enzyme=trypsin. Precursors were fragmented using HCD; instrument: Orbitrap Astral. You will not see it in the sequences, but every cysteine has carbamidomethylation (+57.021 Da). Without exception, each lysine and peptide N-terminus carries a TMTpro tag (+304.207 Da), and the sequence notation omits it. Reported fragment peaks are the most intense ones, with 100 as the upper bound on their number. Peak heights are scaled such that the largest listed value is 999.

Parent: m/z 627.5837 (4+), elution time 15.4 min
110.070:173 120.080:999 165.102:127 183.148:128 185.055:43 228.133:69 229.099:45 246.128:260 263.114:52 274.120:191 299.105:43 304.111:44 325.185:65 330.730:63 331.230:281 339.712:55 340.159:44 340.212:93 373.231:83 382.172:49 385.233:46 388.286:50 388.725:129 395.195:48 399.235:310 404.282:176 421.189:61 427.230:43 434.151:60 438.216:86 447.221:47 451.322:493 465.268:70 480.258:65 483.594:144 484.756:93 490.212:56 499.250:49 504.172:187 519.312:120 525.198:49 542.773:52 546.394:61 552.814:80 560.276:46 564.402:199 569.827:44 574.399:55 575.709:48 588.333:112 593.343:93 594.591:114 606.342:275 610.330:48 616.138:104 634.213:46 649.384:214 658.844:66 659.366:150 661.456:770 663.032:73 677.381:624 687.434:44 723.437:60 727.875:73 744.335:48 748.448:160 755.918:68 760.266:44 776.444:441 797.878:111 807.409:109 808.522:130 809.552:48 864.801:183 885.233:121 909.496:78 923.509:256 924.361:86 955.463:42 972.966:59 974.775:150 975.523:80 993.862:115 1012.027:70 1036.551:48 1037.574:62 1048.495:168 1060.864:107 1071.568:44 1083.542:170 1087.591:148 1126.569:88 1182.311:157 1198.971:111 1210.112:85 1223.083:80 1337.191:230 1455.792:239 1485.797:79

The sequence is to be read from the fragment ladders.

In neutral form, the 4+ precursor at m/z 627.5837 has a mass of 2506.306 Da.

The y-ion series, read from the C-terminus, with a start of 19.018 (water plus a proton):
y1 451.322: +432.304 = K(+304.21)
y2 564.402: +113.080 = L/I
y3 661.456: +97.054 = P
y4 808.522: +147.066 = F
From the last y ion to the whole peptide (MH+): 1698.79 = residues not identified by this step

Take a proton (1.007) as the start and read the b series from the N-terminus:
b1 404.282: +403.275 = V with the terminal +304.21
b2 519.312: +115.030 = D
b3 606.342: +87.030 = S
b4 677.381: +71.039 = A
b5 776.444: +99.063 = V
b6 923.509: +147.065 = F
b7 1083.542: +160.033 = C(+57.02)

Across the two ladders, b 1083.542 to the complement of y 808.522: 616.26 = residues not identified by this step

Result: VDSAVFC[616.26 Da]FPLK, incomplete where a mass is shown. L stands for leucine or isoleucine, which have the same mass.

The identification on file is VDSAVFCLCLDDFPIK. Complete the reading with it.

The gap of 616.26 is LC(cam)LDD, calculated 616.253.
The peptide's calculated mass is 2506.310 Da.

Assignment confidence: very strong
Peaks accounted for:
| m/z | ion |
|---|---|
| 120.080 | immonium F |
| 246.128 | internal-CL-CO |
| 274.120 | internal-CL |
| 331.230 | y3++ |
| 404.282 | b1 |
| 421.189 | internal-FCL |
| 434.151 | internal-CLC |
| 451.322 | y1 |
| 504.172 | internal-CLDD |
| 519.312 | b2 |
| 546.394 | y2-H2O |
| 564.402 | y2 |
| 588.333 | b3-H2O |
| 606.342 | b3 |
| 649.384 | a4 |
| 659.366 | b4-H2O |
| 661.456 | y3 |
| 677.381 | b4 |
| 748.448 | a5 |
| 776.444 | b5 |
| 808.522 | y4 |
| 923.509 | b6 |
| 1083.542 | b7 |